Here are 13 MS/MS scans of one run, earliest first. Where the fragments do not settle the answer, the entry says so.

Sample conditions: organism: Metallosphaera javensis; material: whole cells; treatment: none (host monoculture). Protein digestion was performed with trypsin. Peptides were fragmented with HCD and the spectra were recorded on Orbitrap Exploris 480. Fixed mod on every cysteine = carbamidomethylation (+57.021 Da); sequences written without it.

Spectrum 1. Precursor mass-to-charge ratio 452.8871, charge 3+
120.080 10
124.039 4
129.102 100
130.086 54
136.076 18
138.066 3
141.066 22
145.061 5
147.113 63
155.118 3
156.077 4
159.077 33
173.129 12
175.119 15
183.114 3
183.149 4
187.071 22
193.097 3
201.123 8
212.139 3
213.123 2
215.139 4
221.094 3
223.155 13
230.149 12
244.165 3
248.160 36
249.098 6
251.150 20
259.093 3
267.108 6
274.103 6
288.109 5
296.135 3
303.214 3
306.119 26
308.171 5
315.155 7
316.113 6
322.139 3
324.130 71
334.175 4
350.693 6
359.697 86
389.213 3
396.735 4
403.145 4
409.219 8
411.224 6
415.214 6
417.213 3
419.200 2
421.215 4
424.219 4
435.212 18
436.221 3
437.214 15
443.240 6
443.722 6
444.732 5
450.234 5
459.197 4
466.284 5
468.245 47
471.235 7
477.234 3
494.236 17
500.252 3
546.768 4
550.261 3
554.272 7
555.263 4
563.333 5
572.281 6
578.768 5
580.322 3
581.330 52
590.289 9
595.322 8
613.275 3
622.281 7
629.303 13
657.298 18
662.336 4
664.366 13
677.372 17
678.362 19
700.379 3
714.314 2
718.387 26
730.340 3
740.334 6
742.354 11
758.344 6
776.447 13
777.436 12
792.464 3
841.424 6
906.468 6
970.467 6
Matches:
* LSGEEVM(ox)EYKR, strong
Molecular formula: C57H93N15O21S | Theoretical neutral mass: 1355.6391 Da | Intensity explained: 14%
Marked peaks: 175.119 [y1]; 303.214 [y2]; 595.322 [y4]; 742.354 [y5]; 841.424 [y6]; 421.215 [y6++]; 970.467 [y7]; 550.261 [y8++]; 578.768 [y9++]; 622.281 [y10++]; 201.123 [b2]; 678.362 [y5-CH4SO]; 389.213 [y6-CH4SO++]; 906.468 [y7-CH4SO]; 546.768 [y9-CH4SO++]; 590.289 [y10-CH4SO++]; 613.275 [y10-H2O++]; 183.114 [b2-H2O]; 173.129 [a2]; 230.149 [a3]; 136.076 [imm Y]

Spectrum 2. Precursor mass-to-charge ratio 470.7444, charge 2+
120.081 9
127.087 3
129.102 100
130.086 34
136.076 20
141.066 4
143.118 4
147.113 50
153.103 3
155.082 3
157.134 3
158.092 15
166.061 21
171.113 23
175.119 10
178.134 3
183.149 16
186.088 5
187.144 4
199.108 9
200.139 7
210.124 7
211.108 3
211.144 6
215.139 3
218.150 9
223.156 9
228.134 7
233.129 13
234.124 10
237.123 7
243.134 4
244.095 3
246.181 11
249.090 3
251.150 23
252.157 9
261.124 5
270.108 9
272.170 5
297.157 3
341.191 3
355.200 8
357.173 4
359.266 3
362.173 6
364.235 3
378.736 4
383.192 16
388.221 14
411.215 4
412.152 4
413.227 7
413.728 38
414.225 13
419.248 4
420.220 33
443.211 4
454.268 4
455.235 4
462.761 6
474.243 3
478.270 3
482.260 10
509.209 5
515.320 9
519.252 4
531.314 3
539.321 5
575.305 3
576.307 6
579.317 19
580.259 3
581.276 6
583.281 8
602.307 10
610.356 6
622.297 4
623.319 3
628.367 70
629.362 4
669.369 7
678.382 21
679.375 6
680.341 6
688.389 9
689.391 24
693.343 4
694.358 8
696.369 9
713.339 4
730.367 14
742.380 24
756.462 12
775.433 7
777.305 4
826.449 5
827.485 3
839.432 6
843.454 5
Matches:
* TPYTM(ox)IAK, very strong
Molecular formula: C42H69N9O13S | Theoretical neutral mass: 939.4736 Da | Intensity explained: 39%
Marked peaks: 147.113 [y1]; 218.150 [y2]; 478.270 [y4]; 579.317 [y5]; 742.380 [y6]; 839.432 [y7]; 420.220 [y7++]; 199.108 [b2]; 362.173 [b3]; 129.102 [y1-H2O]; 130.086 [y1-NH3]; 200.139 [y2-H2O]; 515.320 [y5-CH4SO]; 678.382 [y6-CH4SO]; 775.433 [y7-CH4SO]; 388.221 [y7-CH4SO++]; 411.215 [y7-H2O++]; 171.113 [a2]; 412.152 [internal YTM(ox)]; 509.209 [internal PYTM(ox)]; 136.076 [imm Y]

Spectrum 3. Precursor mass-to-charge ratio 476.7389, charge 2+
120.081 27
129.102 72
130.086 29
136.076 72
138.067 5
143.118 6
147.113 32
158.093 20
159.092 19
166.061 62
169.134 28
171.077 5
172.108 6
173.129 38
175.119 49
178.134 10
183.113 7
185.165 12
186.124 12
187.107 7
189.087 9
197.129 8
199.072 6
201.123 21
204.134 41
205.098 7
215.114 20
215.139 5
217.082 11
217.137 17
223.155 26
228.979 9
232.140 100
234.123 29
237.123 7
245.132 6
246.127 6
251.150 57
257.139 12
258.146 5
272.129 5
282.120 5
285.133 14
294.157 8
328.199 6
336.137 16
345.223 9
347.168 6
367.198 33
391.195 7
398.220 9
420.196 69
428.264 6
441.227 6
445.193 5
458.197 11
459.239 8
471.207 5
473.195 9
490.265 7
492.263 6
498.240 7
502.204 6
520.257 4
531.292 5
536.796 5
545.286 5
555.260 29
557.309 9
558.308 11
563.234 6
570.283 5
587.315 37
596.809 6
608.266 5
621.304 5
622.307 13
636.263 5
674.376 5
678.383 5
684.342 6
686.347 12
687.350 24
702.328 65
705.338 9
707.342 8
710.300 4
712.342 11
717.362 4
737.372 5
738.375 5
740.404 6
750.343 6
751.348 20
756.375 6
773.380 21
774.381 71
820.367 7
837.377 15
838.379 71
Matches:
* IHFGMYGK, very strong
Molecular formula: C45H65N11O10S | Theoretical neutral mass: 951.4637 Da | Intensity explained: 36%
Marked peaks: 147.113 [y1]; 204.134 [y2]; 367.198 [y3]; 498.240 [y4]; 555.260 [y5]; 702.328 [y6]; 420.196 [y7++]; 251.150 [b2]; 398.220 [b3]; 129.102 [y1-H2O]; 130.086 [y1-NH3]; 186.124 [y2-H2O]; 187.107 [y2-NH3]; 223.155 [a2]; 336.137 [internal FGM]; 473.195 [internal HFGM]; 120.081 [imm F]; 136.076 [imm Y]
Probably co-isolated: ISEEM(ox)LGR/2 at m/z 475.73, with 175.119 [y1]; 201.123 [b2]; 232.140 [y2]; 345.223 [y3]; 492.263 [y4]; 621.304 [y5]; 750.343 [y6]; 837.377 [y7]

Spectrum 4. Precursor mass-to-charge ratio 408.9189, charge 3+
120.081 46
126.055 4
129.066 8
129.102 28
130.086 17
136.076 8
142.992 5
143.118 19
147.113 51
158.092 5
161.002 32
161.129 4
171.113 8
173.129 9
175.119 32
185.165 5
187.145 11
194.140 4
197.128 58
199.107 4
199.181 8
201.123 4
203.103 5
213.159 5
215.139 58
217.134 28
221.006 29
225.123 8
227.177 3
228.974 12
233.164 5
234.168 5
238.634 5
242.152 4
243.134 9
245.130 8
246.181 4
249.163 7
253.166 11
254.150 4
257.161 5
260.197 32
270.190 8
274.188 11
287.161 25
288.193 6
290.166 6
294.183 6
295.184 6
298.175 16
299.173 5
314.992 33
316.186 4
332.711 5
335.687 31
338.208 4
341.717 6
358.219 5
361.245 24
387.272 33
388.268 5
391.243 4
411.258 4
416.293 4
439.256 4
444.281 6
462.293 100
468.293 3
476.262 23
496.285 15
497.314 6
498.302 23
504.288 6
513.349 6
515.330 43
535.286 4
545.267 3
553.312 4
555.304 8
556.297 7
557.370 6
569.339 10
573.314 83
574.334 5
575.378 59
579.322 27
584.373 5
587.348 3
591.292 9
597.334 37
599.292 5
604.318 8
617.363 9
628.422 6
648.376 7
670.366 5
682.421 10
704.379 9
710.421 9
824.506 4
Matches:
* LRPETIQLVR, very strong
Molecular formula: C54H97N17O15 | Theoretical neutral mass: 1223.7350 Da | Intensity explained: 21%
Marked peaks: 175.119 [y1]; 274.188 [y2]; 387.272 [y3]; 194.140 [y3++]; 515.330 [y4]; 628.422 [y5]; 270.190 [b2]; 496.285 [b4]; 597.334 [b5]; 299.173 [b5++]; 710.421 [b6]; 158.092 [y1-NH3]; 257.161 [y2-NH3]; 498.302 [y4-NH3]; 253.166 [b2-NH3]; 579.322 [b5-H2O]; 290.166 [b5-H2O++]; 468.293 [a4]; 569.339 [a5]; 682.421 [a6]

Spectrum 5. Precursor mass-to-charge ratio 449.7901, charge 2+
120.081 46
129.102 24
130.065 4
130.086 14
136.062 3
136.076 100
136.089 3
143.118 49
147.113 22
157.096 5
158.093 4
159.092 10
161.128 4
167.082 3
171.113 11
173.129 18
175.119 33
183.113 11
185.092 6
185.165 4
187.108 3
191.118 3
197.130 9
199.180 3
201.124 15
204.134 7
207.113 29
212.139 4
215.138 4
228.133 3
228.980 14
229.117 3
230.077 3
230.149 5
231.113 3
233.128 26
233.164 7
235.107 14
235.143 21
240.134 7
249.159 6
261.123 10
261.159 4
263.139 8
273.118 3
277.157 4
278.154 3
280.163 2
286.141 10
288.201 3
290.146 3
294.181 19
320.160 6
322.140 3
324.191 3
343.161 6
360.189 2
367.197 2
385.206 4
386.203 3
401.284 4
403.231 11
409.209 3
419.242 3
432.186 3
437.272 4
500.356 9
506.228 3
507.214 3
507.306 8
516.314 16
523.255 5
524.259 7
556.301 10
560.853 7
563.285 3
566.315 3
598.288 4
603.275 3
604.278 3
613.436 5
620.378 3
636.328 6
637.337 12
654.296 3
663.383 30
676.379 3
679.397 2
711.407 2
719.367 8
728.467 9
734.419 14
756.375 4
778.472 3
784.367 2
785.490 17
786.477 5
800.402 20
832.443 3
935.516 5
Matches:
* LGDIVILR, very strong
Molecular formula: C41H75N11O11 | Theoretical neutral mass: 897.5648 Da | Intensity explained: 17%
Marked peaks: 175.119 [y1]; 288.201 [y2]; 401.284 [y3]; 500.356 [y4]; 613.436 [y5]; 728.467 [y6]; 785.490 [y7]; 171.113 [b2]; 286.141 [b3]; 158.093 [y1-NH3]; 143.118 [a2]
Probably co-isolated: YAFLLDR/2 at m/z 449.24, with 235.107 [b2]; 290.146 [y2]; 403.231 [y3]; 516.314 [y4]; 663.383 [y5]; 734.419 [y6]

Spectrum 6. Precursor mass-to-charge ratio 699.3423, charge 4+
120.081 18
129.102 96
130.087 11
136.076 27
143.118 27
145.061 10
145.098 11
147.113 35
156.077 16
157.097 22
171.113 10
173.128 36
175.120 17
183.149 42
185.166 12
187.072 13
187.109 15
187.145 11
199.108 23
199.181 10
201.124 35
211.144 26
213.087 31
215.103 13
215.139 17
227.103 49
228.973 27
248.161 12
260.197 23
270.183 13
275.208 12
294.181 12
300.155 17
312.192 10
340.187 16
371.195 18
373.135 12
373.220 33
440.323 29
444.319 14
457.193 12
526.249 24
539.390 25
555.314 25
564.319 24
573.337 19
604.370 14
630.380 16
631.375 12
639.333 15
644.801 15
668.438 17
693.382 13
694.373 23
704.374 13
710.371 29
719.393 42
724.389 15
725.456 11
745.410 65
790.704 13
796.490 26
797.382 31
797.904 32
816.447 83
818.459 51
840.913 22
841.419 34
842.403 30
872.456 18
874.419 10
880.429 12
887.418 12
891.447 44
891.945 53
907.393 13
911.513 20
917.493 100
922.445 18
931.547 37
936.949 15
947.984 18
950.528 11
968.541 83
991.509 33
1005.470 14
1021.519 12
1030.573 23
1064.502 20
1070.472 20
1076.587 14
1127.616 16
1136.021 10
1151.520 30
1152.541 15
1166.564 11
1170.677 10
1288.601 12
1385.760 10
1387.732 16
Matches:
* GVLGVVMEHVEEAGVHSGDSTMSIPTR, strong
Molecular formula: C117H192N34O41S2 | Theoretical neutral mass: 2793.3426 Da | Intensity explained: 16%
Marked peaks: 175.120 [y1]; 373.220 [y3]; 573.337 [y5]; 704.374 [y6]; 1064.502 [y10]; 1151.520 [y11]; 1288.601 [y12]; 644.801 [y12++]; 887.418 [y17++]; 936.949 [y18++]; 1005.470 [y19++]; 842.403 [y24+++]; 157.097 [b2]; 270.183 [b3]; 555.314 [y5-H2O]; 129.102 [a2]

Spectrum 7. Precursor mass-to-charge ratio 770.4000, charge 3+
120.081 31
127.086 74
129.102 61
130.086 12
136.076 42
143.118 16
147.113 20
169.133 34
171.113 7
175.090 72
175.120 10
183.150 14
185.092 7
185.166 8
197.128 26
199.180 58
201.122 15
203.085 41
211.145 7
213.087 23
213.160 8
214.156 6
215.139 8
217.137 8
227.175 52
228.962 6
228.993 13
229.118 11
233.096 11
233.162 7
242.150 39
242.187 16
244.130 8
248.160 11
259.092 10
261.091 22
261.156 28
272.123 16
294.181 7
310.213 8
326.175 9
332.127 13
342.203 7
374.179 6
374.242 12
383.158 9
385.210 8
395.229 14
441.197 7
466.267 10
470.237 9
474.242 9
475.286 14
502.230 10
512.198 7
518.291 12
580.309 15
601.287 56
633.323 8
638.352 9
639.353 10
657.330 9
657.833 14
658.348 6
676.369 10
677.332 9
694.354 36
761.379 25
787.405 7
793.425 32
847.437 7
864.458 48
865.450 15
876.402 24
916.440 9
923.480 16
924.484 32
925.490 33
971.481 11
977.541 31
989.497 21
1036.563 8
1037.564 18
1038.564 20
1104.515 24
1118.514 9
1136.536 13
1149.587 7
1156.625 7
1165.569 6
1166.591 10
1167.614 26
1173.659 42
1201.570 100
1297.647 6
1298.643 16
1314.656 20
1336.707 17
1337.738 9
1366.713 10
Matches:
* AMEEDGVLKYPVIAVNNAFTK, very strong
Molecular formula: C104H165N25O32S | Theoretical neutral mass: 2308.1773 Da | Intensity explained: 33%
Marked peaks: 147.113 [y1]; 248.160 [y2]; 395.229 [y3]; 466.267 [y4]; 580.309 [y5]; 694.354 [y6]; 793.425 [y7]; 864.458 [y8]; 977.541 [y9]; 1173.659 [y11]; 203.085 [b2]; 332.127 [b3]; 1136.536 [b10]; 865.450 [b16++]; 129.102 [y1-H2O]; 130.086 [y1-NH3]; 677.332 [y6-NH3]; 847.437 [y8-NH3]; 1118.514 [b10-H2O]; 175.090 [a2]; 272.123 [internal DGV]; 310.213 [internal PVI]; 385.210 [internal DGVL]; 120.081 [imm F]; 136.076 [imm Y]

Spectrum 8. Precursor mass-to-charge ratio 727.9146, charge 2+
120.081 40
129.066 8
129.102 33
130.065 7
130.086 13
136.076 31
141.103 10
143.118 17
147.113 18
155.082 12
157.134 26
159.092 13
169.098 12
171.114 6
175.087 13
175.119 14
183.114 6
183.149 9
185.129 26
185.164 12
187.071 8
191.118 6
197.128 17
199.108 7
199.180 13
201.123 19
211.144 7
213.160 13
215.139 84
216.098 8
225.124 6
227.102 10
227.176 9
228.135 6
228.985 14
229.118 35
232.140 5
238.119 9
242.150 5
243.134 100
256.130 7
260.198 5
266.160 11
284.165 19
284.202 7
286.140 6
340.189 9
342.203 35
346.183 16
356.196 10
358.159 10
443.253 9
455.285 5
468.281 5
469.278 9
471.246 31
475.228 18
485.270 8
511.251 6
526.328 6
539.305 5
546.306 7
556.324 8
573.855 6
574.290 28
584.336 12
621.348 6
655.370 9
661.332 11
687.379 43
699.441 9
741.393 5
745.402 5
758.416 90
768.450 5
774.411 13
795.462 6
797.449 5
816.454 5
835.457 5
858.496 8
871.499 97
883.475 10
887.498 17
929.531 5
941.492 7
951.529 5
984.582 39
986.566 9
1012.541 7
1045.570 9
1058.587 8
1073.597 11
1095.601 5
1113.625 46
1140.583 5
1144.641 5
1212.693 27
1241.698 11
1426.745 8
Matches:
* LEVEIIALVENGR, very strong
Molecular formula: C64H111N17O21 | Theoretical neutral mass: 1453.8140 Da | Intensity explained: 56%
Marked peaks: 175.119 [y1]; 232.140 [y2]; 346.183 [y3]; 475.228 [y4]; 574.290 [y5]; 687.379 [y6]; 758.416 [y7]; 871.499 [y8]; 984.582 [y9]; 1113.625 [y10]; 1212.693 [y11]; 243.134 [b2]; 342.203 [b3]; 471.246 [b4]; 768.450 [b7]; 741.393 [y7-NH3]; 225.124 [b2-H2O]; 215.139 [a2]; 443.253 [a4]; 157.134 [internal IA-CO]; 185.129 [internal IA]; 185.164 [internal LV-CO]; 199.180 [internal II-CO]; 201.123 [internal EV-CO]; 213.160 [internal LV]; 227.176 [internal II]; 229.118 [internal EV]; 358.159 [internal EVE]; 455.285 [internal VEII]

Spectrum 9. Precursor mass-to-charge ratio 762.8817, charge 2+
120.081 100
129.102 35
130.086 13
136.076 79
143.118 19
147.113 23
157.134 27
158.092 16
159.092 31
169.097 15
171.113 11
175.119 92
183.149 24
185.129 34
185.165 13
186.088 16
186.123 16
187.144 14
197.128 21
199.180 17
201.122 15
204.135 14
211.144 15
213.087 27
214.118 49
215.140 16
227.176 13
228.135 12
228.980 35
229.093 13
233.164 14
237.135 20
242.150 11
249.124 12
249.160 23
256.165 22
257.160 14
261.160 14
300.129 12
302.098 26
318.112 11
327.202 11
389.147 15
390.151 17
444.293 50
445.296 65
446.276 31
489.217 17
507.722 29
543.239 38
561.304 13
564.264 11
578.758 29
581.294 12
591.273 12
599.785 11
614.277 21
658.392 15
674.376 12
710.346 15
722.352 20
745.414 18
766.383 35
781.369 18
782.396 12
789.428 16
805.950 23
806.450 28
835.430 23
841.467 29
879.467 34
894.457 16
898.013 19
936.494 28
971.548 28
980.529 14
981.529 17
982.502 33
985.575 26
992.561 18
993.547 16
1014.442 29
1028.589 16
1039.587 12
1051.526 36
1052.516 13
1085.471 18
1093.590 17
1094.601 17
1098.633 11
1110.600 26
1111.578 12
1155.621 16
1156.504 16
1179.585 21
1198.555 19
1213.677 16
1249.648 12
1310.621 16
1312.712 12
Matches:
* ITMQDFMEIIQR, very strong
Molecular formula: C66H109N17O20S2 | Theoretical neutral mass: 1523.7476 Da | Intensity explained: 18%
Marked peaks: 175.119 [y1]; 658.392 [y5]; 789.428 [y6]; 936.494 [y7]; 1051.526 [y8]; 1179.585 [y9]; 1310.621 [y10]; 215.140 [b2]; 158.092 [y1-NH3]; 581.294 [y9-H2O++]; 197.128 [b2-H2O]; 187.144 [a2]; 120.081 [imm F]

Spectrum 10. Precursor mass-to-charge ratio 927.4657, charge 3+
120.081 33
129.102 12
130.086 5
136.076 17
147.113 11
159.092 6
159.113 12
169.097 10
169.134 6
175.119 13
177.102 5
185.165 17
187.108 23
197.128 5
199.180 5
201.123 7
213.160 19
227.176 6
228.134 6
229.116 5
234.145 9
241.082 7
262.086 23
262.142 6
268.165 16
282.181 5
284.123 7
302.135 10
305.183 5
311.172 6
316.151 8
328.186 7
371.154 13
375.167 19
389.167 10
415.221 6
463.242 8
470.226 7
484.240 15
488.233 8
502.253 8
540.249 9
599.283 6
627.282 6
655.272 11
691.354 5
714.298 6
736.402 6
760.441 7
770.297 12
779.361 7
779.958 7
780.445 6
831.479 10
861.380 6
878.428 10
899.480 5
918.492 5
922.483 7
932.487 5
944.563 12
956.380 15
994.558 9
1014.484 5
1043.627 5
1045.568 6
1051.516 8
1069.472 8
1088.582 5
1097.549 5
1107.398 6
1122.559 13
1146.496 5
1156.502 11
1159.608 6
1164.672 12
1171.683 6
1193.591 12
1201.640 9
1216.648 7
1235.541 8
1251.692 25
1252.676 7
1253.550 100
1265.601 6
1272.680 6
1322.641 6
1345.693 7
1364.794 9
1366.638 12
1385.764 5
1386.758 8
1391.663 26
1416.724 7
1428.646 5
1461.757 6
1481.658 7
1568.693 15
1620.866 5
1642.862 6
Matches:
* M(ox)NIPVWHDDQQGTAGAVLAALINAMK, strong
Molecular formula: C121H194N34O37S2 | Theoretical neutral mass: 2779.3786 Da | Intensity explained: 12%
Marked peaks: 147.113 [y1]; 760.441 [y7]; 831.479 [y8]; 944.563 [y9]; 1043.627 [y10]; 1171.683 [y12]; 262.086 [b2]; 375.167 [b3]; 129.102 [y1-H2O]; 130.086 [y1-NH3]; 311.172 [b3-CH4SO]; 159.092 [imm W]

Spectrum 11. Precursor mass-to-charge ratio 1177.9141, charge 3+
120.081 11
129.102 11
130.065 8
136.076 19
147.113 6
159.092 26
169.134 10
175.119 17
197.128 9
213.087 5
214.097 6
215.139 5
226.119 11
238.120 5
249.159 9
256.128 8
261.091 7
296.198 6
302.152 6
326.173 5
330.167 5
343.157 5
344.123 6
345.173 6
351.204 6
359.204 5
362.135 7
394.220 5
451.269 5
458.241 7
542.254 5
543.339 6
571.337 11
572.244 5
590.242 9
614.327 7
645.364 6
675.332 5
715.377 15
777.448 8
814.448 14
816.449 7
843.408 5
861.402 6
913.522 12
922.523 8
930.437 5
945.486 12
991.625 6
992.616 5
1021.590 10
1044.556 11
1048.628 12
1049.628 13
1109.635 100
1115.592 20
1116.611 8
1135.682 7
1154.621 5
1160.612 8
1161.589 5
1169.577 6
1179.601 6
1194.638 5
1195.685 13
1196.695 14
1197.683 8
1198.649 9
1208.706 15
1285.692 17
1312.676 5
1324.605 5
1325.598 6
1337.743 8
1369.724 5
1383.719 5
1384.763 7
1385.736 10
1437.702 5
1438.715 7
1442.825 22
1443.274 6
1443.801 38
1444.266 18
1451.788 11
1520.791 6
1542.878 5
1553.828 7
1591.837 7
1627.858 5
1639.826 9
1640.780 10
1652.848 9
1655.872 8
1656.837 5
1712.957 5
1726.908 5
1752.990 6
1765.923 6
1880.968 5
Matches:
* AATATSGPGFSLMAEGIGWAGM(ox)NEVPVVVTYYIR, moderate
* AATATSGPGFSLM(ox)AEGIGWAGMNEVPVVVTYYIR, very weak
Marked peaks (top candidate): 175.119 [y1]; 451.269 [y3]; 614.327 [y4]; 715.377 [y5]; 814.448 [y6]; 913.522 [y7]; 1109.635 [y9]; 1208.706 [y10]; 1337.743 [y11]; 1451.788 [y12]; 1655.872 [y14]; 1726.908 [y15]; 861.402 [b10]; 1161.589 [y21-H2O++]; 226.119 [b3-H2O]; 542.254 [b7-H2O]; 843.408 [b10-H2O]; 930.437 [b11-H2O]; 296.198 [internal VPV]; 302.152 [internal PGF]; 326.173 [internal EVP]; 120.081 [imm F]; 136.076 [imm Y]; 159.092 [imm W]

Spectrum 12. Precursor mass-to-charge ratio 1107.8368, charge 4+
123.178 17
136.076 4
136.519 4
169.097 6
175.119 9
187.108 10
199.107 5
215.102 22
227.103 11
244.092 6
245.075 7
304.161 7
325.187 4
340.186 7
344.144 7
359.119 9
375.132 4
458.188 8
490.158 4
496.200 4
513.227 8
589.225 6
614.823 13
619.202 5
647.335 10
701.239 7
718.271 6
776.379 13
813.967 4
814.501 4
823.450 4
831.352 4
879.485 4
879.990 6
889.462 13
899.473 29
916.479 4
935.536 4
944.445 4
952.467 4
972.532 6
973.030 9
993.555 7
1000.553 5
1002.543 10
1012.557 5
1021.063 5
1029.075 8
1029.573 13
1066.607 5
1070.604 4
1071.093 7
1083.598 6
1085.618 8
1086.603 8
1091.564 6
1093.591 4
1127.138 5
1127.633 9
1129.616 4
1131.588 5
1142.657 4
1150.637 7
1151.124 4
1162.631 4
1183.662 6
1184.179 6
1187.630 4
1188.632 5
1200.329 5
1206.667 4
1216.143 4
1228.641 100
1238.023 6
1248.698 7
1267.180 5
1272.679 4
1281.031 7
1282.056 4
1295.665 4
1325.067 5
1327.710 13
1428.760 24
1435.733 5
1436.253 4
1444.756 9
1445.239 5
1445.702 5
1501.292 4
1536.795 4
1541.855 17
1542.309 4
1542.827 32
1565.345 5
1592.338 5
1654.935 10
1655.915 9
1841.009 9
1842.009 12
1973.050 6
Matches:
* VDENMEILVTRPVGELTPINVHMWLLTVPELLETLEER, very strong
Molecular formula: C198H323N49O61S2 | Theoretical neutral mass: 4427.3120 Da | Intensity explained: 50%
Marked peaks: 175.119 [y1]; 304.161 [y2]; 647.335 [y5]; 776.379 [y6]; 889.462 [y7]; 1002.543 [y8]; 1131.588 [y9]; 1228.641 [y10]; 614.823 [y10++]; 1327.710 [y11]; 1428.760 [y12]; 1541.855 [y13]; 1654.935 [y14]; 1841.009 [y15]; 215.102 [b2]; 344.144 [b3]; 458.188 [b4]; 589.225 [b5]; 718.271 [b6]; 831.352 [b7]; 944.445 [b8]; 701.239 [b6-NH3]; 1435.733 [b25-NH3++]; 1542.309 [b27-H2O++]; 1592.338 [b28-NH3++]; 187.108 [a2]; 199.107 [internal TP]; 227.103 [internal PE]; 244.092 [internal EN]; 245.075 [internal DE]; 325.187 [internal PIN]; 340.186 [internal PEL]; 359.119 [internal DEN]; 375.132 [internal ENM]; 490.158 [internal DENM]; 1842.009 [y15 13C]

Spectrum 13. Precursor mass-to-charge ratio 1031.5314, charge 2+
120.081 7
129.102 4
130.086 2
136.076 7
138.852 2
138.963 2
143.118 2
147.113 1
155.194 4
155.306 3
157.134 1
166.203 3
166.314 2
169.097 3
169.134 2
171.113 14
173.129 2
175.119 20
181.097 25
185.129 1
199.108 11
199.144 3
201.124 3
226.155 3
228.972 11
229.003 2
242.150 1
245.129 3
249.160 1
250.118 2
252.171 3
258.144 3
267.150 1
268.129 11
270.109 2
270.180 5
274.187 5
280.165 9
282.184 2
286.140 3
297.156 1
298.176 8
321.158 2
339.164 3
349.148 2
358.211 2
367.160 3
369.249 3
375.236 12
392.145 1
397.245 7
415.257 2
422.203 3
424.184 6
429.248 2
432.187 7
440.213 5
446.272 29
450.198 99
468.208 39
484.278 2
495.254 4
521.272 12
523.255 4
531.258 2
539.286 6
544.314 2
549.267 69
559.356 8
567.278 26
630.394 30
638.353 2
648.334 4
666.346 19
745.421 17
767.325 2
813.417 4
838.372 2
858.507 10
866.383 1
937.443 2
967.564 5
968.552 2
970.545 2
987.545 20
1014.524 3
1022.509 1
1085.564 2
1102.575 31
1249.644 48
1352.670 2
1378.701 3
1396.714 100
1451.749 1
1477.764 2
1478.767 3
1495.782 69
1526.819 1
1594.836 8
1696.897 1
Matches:
* (pyro)-QASPTVVFFDEIDAIATVR, very strong
Molecular formula: C94H144N22O30 | Theoretical neutral mass: 2061.0419 Da | Intensity explained: 84%
Marked peaks: 175.119 [y1]; 274.187 [y2]; 375.236 [y3]; 446.272 [y4]; 559.356 [y5]; 630.394 [y6]; 745.421 [y7]; 858.507 [y8]; 987.545 [y9]; 1102.575 [y10]; 1249.644 [y11]; 1396.714 [y12]; 1495.782 [y13]; 1594.836 [y14]; 270.109 [b3]; 367.160 [b4]; 468.208 [b5]; 567.278 [b6]; 666.346 [b7]; 813.417 [b8]; 358.211 [y3-NH3]; 429.248 [y4-NH3]; 1378.701 [y12-H2O]; 1477.764 [y13-H2O]; 1478.767 [y13-NH3]; 349.148 [b4-H2O]; 450.198 [b5-H2O]; 549.267 [b6-H2O]; 648.334 [b7-H2O]; 339.164 [a4]; 440.213 [a5]; 539.286 [a6]; 638.353 [a7]; 157.134 [internal AI-CO]; 171.113 [internal PT-CO]; 173.129 [internal TV-CO]; 181.097 [internal PT-H2O]; 185.129 [internal AI]; 199.108 [internal PT]; 199.144 [internal VV]; 201.124 [internal TV]; 268.129 [internal SPT-H2O]; 280.165 [internal PTV-H2O]; 286.140 [internal SPT]; 298.176 [internal PTV]; 392.145 [internal FDE]; 397.245 [internal PTVV]; 544.314 [internal PTVVF]; 120.081 [imm F]